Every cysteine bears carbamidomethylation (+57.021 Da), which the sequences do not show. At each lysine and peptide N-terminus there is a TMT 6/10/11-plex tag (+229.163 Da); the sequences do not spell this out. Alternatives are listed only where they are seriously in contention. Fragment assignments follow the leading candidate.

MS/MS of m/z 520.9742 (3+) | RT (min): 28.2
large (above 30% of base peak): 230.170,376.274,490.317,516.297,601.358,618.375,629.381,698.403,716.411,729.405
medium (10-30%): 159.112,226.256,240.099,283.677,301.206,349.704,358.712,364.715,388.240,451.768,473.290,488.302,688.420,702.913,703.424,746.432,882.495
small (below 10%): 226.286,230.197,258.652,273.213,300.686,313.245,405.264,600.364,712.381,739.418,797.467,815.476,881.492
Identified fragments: {"y1 +K": 376.274, "y2 +N": 490.317, "y3 +Q": 618.375, "y4 +Q": 746.432, "b1 +A": 301.206, "b2 +S": 388.240, "b3 +Q": 516.297, "b4 +L": 629.381, "b5 +S": 716.411, "b6 +V": 815.476, "y2-17": 473.290, "y3-18": 600.364, "y4-17": 729.405, "b5-18": 698.403, "b6-18": 797.467, "a1": 273.213, "a3": 488.302, "a5": 688.420, "intact tag": 230.170}
Putative IDs:
- ASQLSVQQNK: 0.99
Modifications: only the fixed ones | Chemical formula: C61[13C]8H119N17[15N]2O21 | Mass error: -1.9 ppm | Share of listed intensity explained: 72% | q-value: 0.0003 | Neutral mass: 1559.901 Da | Order taken from the database: none

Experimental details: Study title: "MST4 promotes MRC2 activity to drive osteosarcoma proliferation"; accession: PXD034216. Material from Homo sapiens was analysed. Sample details: strain: SaOS-2; material: osteosarcoma cells; tmt mix: MST4 overexpression and empty vector control, three replicates each. Digested with trypsin. Acquisition details: instrument Orbitrap Fusion, fragmentation HCD.